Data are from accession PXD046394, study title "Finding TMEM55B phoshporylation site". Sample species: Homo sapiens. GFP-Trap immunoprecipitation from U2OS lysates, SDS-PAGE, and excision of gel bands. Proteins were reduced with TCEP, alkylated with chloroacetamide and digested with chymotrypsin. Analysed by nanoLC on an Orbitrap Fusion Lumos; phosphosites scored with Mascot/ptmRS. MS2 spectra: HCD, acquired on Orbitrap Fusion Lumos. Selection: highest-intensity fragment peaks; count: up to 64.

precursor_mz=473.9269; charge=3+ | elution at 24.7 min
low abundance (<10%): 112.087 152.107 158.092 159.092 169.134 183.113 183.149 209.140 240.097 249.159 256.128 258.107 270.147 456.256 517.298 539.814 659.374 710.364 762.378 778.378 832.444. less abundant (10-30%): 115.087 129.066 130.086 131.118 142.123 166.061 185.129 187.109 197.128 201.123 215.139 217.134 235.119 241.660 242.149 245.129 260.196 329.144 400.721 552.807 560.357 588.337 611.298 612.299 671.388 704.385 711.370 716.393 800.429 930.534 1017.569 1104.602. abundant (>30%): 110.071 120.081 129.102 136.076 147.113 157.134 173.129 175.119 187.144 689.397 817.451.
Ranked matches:
* VKPFMTGAAEQIK (99%)
Mods: none
Molecular formula: C64H106N16O18S
Mass error: -0.2 ppm
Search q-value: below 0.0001
Order not shown by the fragments: V1-M5, E10-Q11
Peaks accounted for:
120.081,imm(F)
129.102,y1-18
130.086,y1-17
147.113,y1
260.196,y2
329.144,int. AEQ
517.298,y4
588.337,y5
659.374,y6
704.385,b6
716.393,y7
800.429,y8-17
817.451,y8
832.444,b8